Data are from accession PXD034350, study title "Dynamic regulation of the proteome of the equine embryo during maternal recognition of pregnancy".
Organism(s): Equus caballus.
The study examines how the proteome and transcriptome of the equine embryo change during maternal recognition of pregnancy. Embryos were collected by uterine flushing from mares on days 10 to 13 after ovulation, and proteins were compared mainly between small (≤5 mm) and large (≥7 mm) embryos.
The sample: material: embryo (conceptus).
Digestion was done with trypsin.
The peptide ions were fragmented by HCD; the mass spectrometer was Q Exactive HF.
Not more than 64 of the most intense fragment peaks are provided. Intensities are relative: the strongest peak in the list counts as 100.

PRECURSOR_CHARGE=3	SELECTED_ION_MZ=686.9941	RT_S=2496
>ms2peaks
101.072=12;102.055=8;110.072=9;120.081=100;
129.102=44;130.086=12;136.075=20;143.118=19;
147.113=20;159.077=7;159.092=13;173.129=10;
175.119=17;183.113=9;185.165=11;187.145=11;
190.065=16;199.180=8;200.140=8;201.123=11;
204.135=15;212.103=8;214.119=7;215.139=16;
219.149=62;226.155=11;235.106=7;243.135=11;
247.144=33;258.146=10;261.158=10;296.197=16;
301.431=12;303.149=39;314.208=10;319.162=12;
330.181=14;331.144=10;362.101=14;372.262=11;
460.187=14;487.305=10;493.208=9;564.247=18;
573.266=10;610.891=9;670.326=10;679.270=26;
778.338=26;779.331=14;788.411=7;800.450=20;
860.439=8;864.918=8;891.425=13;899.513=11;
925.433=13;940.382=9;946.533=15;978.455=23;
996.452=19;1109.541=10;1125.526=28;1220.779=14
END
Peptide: (cam)-C(cam)LELFTELAEDKENYK
Assignment confidence: leaning
Other possibilities: n/a
Measured neutral mass: 2057.960 Da
Peak identities:
120.081,imm(F)
129.102,y(1)-H2O
303.149,a(2)
978.455,y(8)-H2O
136.075,imm(Y)
147.113,y(1)
996.452,y(8)
190.065,a(1)
460.187,b(3)
925.433,y(7)
130.086,y(1)-NH3
1109.541,y(9)
573.266,b(4)
331.144,b(2)
670.326,y(11) 2+
102.055,imm(E)
864.918,y(14) 2+